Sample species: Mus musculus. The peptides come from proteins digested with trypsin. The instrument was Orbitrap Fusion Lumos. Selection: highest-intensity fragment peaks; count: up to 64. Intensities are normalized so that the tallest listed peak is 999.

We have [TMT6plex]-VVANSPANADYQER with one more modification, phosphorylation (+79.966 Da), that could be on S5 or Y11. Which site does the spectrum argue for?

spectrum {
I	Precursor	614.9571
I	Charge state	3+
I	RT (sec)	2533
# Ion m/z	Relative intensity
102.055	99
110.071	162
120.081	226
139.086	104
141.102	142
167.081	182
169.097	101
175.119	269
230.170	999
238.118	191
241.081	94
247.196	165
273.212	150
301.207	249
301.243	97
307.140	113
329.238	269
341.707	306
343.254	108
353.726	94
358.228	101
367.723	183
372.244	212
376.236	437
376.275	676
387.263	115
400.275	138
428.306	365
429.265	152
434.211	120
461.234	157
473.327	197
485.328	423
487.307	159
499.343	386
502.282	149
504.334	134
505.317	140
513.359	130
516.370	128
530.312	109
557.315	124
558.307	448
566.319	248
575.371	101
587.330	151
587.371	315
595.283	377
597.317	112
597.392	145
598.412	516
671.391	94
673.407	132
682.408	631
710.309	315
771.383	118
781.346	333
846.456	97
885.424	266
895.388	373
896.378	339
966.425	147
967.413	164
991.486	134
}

The modification is assigned to S5: [TMT6plex]-VVANS[Phospho]PANADYQER. Agreement with y4 at 595.283, y6 at 781.346 and y7 at 895.388 is found for S5 but not for Y11.

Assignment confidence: 0.99
Fragment ions:
  230.170 tag ion
  682.408 b5-H3PO4
  499.343 b3
  595.283 y4
  895.388 y7
  428.306 b2
  781.346 y6
  710.309 y5
  329.238 b1
  175.119 y1
  966.425 y8
  102.055 imm(E)
  301.243 a1